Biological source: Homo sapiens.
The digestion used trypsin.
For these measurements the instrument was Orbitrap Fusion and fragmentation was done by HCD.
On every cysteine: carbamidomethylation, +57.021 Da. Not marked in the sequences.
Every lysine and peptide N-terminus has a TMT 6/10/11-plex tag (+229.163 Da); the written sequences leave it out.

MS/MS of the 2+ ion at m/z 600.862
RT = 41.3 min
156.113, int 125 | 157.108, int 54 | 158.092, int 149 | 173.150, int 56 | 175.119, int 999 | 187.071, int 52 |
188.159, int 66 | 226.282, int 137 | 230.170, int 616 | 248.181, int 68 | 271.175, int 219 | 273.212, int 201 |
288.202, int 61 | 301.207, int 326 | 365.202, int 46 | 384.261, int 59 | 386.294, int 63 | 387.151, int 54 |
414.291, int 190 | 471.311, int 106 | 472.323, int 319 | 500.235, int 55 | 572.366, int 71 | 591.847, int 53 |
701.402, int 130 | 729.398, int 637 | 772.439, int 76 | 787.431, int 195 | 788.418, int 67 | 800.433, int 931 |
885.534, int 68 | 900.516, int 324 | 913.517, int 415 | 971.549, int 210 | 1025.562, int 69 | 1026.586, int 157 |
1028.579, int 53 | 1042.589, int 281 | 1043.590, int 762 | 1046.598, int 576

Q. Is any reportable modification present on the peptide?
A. No, nothing to report.

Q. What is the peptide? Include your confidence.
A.
- ALGEEALLR (0.99)

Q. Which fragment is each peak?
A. 175.119 -> y1+, 800.433 -> b6+, 729.398 -> b5+, 230.170 -> whole tag, 913.517 -> b7+, 301.207 -> b1+, 900.516 -> y8+, 472.323 -> y4+, 271.175 -> y2-NH3+, 273.212 -> a1+, 787.431 -> y7+, 414.291 -> b2+, 158.092 -> y1-NH3+, 701.402 -> a5+, 471.311 -> b3+, 772.439 -> a6+, 386.294 -> a2+, 288.202 -> y2+, 384.261 -> y3-NH3+, 387.151 -> int(GEEA), 157.108 -> y1-H2O+, 187.071 -> int(GE)

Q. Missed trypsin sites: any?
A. No site was missed.